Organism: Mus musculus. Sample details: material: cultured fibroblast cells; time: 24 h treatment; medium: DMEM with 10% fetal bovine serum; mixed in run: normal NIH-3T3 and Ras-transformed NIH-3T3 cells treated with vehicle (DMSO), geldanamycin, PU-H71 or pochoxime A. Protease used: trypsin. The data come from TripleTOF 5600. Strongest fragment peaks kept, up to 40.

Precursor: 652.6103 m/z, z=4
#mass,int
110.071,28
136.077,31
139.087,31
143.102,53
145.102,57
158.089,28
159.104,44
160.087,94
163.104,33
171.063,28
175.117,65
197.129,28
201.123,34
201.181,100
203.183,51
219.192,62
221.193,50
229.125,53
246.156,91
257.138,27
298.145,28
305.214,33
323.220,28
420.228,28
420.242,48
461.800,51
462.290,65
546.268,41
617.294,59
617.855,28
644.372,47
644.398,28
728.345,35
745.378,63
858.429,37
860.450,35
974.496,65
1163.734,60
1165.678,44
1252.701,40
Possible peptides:
* [iTRAQ8plex]-DAK[iTRAQ8plex]LESLQQQLQAANDAR (strong)
Theoretical neutral mass: 2606.4238 Da
Bond coverage: 7 of 17
Taxon: Mus musculus
Residues whose order the peaks leave open: A2-K3, L4-Q10, L11-Q12, A14-D16
Peak assignments:
175.117,y1
229.125,y2-NH3
246.156,y2
305.214,cleaved tag
420.242,b1
462.290,b3++
546.268,y5
617.294,y6
617.855,b6-H2O++
728.345,y7-NH3
858.429,y8